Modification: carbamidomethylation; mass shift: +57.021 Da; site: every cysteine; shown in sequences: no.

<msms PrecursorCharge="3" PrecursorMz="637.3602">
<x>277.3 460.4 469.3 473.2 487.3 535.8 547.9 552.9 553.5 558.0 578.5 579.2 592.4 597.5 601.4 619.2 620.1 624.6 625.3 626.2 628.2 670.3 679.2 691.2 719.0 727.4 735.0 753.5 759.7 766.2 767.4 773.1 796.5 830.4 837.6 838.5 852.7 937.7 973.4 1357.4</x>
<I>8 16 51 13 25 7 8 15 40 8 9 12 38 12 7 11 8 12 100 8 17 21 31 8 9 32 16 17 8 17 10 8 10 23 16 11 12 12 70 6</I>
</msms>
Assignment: SYDPFHLIPLSSPPALR
How sure: 90%
PTMs: none | Elemental formula: C90H136N22O24 | Error: +25.6 ppm | Matched intensity: 51% | Backbone bonds with an ion: 6 of 16 | Stretches of unproven order: S1-Y2, P4-I8, P13-R17
Labelled peaks: {"277.3": "y5^2", "460.4": "y9-18^2", "469.3": "y9^2", "487.3": "b8^2", "535.8": "b9^2", "553.5": "y5", "592.4": "b10^2", "670.3": "b12-18^2", "679.2": "b12^2", "719.0": "b13-18^2", "727.4": "y7", "773.1": "y14^2", "830.4": "y15^2", "937.7": "y9", "973.4": "b8"}

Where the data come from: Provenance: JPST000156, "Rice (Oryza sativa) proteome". Sample origin: Oryza sativa. Experimental condition: material: undifferentiated cultured cells; extract: tryptic digest; fraction: SCX fraction 5. Protein digestion was performed with trypsin. Instrument: LTQ Orbitrap. MS2 resolution: low (0.5 m/z tolerance).